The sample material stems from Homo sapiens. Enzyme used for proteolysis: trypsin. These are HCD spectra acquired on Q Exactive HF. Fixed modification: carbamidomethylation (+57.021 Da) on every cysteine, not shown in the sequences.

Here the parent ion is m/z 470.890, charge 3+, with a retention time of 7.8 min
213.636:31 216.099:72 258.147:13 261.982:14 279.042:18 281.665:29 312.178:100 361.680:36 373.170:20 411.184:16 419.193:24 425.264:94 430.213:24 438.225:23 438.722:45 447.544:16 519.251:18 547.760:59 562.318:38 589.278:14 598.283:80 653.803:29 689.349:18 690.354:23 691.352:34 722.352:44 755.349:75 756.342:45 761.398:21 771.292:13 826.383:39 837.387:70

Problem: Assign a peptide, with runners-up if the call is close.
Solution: {"SQTGK[Lactyl]DCHLHR": "high, 90%"}

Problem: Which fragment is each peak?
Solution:
ion	m/z
y(2)	312.18
y(3)	425.26
y(4)	562.32
y(4)^2+	281.67
y(5)	722.35
y(5)^2+	361.68
y(6)	837.39
y(6)^2+	419.19
y(7)^2+	519.25
y(8)^2+	547.76
y(9)^2+	598.28
b(2)	216.10
y(9)-H2O^2+	589.28
y(10)-NH3^2+	653.80
internal GK[Lactyl]	258.15
internal GK[Lactyl]D	373.17
internal CHL	411.18

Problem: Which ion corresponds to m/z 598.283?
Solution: The ion y(9)^2+ accounts for m/z 598.283: the last 9 residues (TGKDCHLHR), charge 2+.

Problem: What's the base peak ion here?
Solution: m/z 312.178: y(2), the last 2 residues (HR), charge 1+.

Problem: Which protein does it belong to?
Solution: Probable JmjC domain-containing histone demethylation protein 2C (JMJD1C, Q15652), residues 984 to 994.

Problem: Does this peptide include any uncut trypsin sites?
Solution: No missed sites.